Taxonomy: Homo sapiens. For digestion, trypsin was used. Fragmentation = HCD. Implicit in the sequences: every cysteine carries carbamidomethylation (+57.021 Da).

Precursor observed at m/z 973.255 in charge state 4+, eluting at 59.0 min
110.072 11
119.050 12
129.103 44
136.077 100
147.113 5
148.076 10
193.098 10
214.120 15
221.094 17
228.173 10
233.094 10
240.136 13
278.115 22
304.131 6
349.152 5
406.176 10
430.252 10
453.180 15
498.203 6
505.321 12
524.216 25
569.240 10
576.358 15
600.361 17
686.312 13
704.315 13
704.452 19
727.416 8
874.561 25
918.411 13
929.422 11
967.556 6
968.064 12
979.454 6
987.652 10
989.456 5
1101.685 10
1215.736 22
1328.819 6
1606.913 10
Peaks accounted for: immonium H = 110.072, y1-H2O = 129.103, immonium Y = 136.077, y1 = 147.113, a2 = 193.098, internal-VN = 214.120, b2 = 221.094, internal-VK = 228.173, internal-YN = 278.115, internal-YNA = 349.152, internal-GYNA = 406.176, internal-KAMV = 430.252, b4 = 498.203, y4 = 505.321, b10-NH3++ = 524.216, b5 = 569.240, y5 = 576.358, b13++ = 686.312, y6 = 704.452, y8 = 874.561, b18++ = 929.422, y18++ = 967.556, y18++ isotope = 968.064, y9 = 987.652, y10 = 1101.685, y11 = 1215.736, y12 = 1328.819
Putative IDs:
* YGYNAGEATHHAVDSAVNVGVTAYNINNIGIKAMVKK (0.90)
Mods: none
Theoretical neutral mass: 3888.9581 Da
Intensity explained: 77%
Bond coverage: 15 of 36
Protein: Spartin (SPART, Q8N0X7)
Stretches of unproven order: Y1-G2, Y3-N4, G6-V13, D14-N18, G20-N25, G30-I31, M34-K36